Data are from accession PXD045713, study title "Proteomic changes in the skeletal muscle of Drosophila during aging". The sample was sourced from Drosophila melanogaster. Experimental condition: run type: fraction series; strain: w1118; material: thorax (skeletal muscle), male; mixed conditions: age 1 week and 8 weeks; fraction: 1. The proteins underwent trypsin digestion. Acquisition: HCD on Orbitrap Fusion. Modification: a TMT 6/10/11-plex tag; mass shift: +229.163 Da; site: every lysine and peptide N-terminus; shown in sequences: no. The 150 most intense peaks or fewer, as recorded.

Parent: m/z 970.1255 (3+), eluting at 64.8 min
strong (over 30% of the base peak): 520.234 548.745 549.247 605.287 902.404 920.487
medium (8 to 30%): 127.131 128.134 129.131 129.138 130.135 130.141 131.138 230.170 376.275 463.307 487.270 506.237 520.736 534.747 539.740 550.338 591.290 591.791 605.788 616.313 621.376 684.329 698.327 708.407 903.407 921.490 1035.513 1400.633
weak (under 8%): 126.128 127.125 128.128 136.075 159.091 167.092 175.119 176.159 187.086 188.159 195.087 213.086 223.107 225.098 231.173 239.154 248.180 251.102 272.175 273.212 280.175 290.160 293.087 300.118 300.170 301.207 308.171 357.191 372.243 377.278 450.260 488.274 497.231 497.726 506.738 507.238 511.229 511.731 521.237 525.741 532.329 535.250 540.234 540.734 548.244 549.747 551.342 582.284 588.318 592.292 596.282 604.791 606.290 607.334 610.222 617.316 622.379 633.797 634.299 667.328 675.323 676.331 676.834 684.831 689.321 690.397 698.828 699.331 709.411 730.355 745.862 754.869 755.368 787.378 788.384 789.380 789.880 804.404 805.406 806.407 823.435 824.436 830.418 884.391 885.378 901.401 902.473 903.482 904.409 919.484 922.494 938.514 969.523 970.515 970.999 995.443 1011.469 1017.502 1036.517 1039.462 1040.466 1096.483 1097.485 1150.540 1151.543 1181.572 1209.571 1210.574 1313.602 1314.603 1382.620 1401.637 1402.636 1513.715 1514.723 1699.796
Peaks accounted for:
ion	m/z
reporter	126.128
reporter	127.125
reporter	127.131
reporter	128.128
reporter	128.134
reporter	129.131
reporter	129.138
reporter	130.135
reporter	130.141
reporter	131.138
immonium Y	136.075
immonium W	159.091
internal-HG-28	167.092
internal-HG	195.087
internal-DP	213.086
internal-SY-28	223.107
tag ion	230.170
tag ion isotope	231.173
internal-SY	251.102
internal-LW-28	272.175
a1	273.212
internal-PDS	300.118
internal-LW	300.170
b1	301.207
internal-HGL	308.171
internal-GLW	357.191
b2	372.243
y1	376.275
y1 isotope	377.278
y2	463.307
b3	487.270
b3 isotope	488.274
b8-18(2+)	511.229
b8-18(2+) isotope	511.731
b8(2+)	520.234
b8(2+) isotope	520.736
b8(2+) 2nd isotope	521.237
y3-18	532.329
b9-18(2+)	539.740
b9-17(2+)	540.234
b9-17(2+) isotope	540.734
b9(2+)	548.745
b9(2+) isotope	549.247
b9(2+) 2nd isotope	549.747
y3	550.338
y3 isotope	551.342
a4	588.318
b10-18(2+)	596.282
b10(2+)	605.287
b10(2+) isotope	605.788
b10(2+) 2nd isotope	606.290
b4	616.313
b4 isotope	617.316
y4	621.376
y4 isotope	622.379
b11-18(2+)	689.321
y5-18	690.397
b11(2+)	698.327
b11(2+) isotope	698.828
b11(2+) 2nd isotope	699.331
y5	708.407
y5 isotope	709.411
b5	730.355
b12-18(2+)	745.862
b12(2+)	754.869
b12(2+) isotope	755.368
b6	787.378
b6 isotope	788.384
b13-18(2+)	789.380
b13-18(2+) isotope	789.880
y6-17	806.407
y6	823.435
y6 isotope	824.436
b7-18	884.391
b7-17	885.378
b7	902.404
y7-18	902.473
b7 isotope	903.407
y7-18 isotope	903.482
b7 2nd isotope	904.409
y7	920.487
y7 isotope	921.490
y7 2nd isotope	922.494
a8	1011.469
y8-18	1017.502
y8	1035.513
y8 isotope	1036.517
b8	1039.462
b8 isotope	1040.466
b9	1096.483
b9 isotope	1097.485
y9	1150.540
y9 isotope	1151.543
a10	1181.572
b10	1209.571
b10 isotope	1210.574
y10	1313.602
y10 isotope	1314.603
y11-18	1382.620
y11	1400.633
y11 isotope	1401.637
y11 2nd isotope	1402.636
y12	1513.715
y12 isotope	1514.723
y13	1699.796
First choice: AADENGDHGLWISYDDPDSASSK [0.99]
Modifications: only the fixed ones
Calculated monoisotopic mass: 2907.3565 Da
Error: -0.6 ppm
Bond coverage: 22 of 22
Protein match: Chitinase-like protein Idgf3 (Idgf3, Q8MLZ7)
Location: 377-399
Organism: Drosophila melanogaster
Order taken from the database: none